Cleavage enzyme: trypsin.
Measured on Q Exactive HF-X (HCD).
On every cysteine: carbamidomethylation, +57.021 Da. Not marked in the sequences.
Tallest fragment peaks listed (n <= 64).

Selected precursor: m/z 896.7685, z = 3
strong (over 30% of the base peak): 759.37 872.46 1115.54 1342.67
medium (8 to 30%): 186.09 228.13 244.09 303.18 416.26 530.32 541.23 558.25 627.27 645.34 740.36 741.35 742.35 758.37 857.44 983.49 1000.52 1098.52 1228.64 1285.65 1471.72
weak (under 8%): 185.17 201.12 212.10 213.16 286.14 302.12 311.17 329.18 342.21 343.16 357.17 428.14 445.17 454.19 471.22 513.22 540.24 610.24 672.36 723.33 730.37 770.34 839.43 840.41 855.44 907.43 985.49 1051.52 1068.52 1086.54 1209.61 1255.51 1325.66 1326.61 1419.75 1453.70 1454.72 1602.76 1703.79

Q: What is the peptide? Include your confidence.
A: NASDGISLVQTMEGGLDQINDNLQR (prob. 99%)

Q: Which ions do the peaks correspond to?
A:
| m/z | ion |
|---|---|
| 759.37 | y6 |
| 1115.54 | y9 |
| 872.46 | y7 |
| 1342.67 | y12 |
| 1000.52 | y8 |
| 186.09 | b2 |
| 1471.72 | y13 |
| 303.18 | y2 |
| 645.34 | y5 |
| 558.25 | b6 |
| 983.49 | y8-NH3 |
| 857.44 | b9 |
| 244.09 | internal DQ |
| 1285.65 | y11 |
| 627.27 | b7-H2O |
| 742.35 | y6-NH3 |
| 740.36 | b8-H2O |
| 416.26 | y3 |
| 228.13 | internal VQ |
| 541.23 | b6-NH3 |
| 1098.52 | y9-NH3 |
| 1228.64 | y10 |
| 758.37 | b8 |
| 445.17 | b5 |
| 985.49 | b10 |
| 1703.79 | y15 |
| 840.41 | b9-NH3 |
| 1602.76 | y14 |
| 839.43 | b9-H2O |
| 343.16 | internal IND |
| 1086.54 | b11 |
| 1068.52 | b11-H2O |
| 185.17 | internal LV-CO |
| 907.43 | y16-H2O++ |
| 540.24 | b6-H2O |
| 329.18 | internal VQT |
| 471.22 | internal DQIN |
| 201.12 | internal IS |
| 311.17 | internal VQT-H2O |
| 1325.66 | y12-NH3 |
| 357.17 | internal LDQ |
| 1453.70 | y13-H2O |
| 730.37 | a8 |
| 213.16 | internal LV |
| 428.14 | b5-NH3 |
| 855.44 | y7-NH3 |

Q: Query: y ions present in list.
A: y2, y3, y5, y6, y7, y8, y9, y10, y11, y12, y13, y14 and y15.

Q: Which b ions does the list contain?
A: b2, b5, b6, b8, b9, b10 and b11.

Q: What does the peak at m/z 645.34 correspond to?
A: The signal at m/z 645.34 corresponds to y5, namely the last 5 residues (DNLQR), charge 1+.

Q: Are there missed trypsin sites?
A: It has none.